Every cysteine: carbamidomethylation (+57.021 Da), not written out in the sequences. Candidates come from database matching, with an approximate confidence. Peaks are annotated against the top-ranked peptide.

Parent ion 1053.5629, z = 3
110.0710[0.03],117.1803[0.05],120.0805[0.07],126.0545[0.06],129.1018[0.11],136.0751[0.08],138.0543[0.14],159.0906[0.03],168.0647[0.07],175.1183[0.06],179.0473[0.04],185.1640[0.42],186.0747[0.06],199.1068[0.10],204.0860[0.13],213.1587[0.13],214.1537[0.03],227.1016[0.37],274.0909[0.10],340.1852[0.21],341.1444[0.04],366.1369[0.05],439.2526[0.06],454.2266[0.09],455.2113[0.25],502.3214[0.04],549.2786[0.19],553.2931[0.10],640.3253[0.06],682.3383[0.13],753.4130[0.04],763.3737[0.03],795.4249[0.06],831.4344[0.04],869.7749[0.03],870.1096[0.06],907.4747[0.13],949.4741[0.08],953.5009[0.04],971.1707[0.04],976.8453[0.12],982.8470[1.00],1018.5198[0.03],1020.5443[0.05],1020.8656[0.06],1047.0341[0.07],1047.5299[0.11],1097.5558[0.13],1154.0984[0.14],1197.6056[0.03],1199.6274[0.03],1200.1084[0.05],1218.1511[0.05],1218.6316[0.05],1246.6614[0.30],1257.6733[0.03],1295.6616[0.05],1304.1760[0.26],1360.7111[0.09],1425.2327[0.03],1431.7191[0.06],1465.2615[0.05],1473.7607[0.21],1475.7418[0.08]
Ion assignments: 120.0805: imm. F, 175.1183: y1, 185.1640: a2, 213.1587: b2, 340.1852: IPE internal, 439.2526: b4, 455.2113: PELN(+0.98) internal, 549.2786: y4, 640.3253: PELN(+0.98)GK internal, 763.3737: y6, 949.4741: y8, 982.8470: y27^3+, 1018.5198: y18^2+, 1047.0341: y19^2+, 1047.5299: y19^2+ isotope, 1097.5558: y20^2+, 1154.0984: y21^2+, 1218.1511: y22^2+, 1246.6614: y23^2+, 1295.6616: y24-NH3^2+, 1304.1760: y24^2+, 1360.7111: y25^2+, 1425.2327: y26^2+, 1431.7191: y13, 1465.2615: y27-NH3^2+, 1473.7607: y27^2+
Shortlist:
1. VIPELN(+0.98)GKLTGMAFRVPTANVSVVDLTCR: 98%
Mods: deamidation on N6
Chemical formula: C138H232N38O42S2
Error: +1.3 ppm
Matched intensity: 60%
Cleavages seen: 15 of 28
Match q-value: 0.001
Protein match: Glyceraldehyde-3-phosphate dehydrogenase (GAPDH, P04406)
Protein positions: 220-248
Organism: Homo sapiens
Measured neutral mass: 3157.667 Da
Residues whose order the peaks leave open: V1-I2, M12-V16, P17-V21, S22-V23, V24-D25, L26-C28

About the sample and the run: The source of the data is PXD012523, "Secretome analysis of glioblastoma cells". The sample was sourced from Homo sapiens. Sample conditions: strain: LN308 glioblastoma cell line; material: conditioned medium (secretome); medium: serum-free DMEM; extract: ethanol-precipitated proteins, tryptic digest. Cleaved with trypsin. These are HCD spectra acquired on Q Exactive.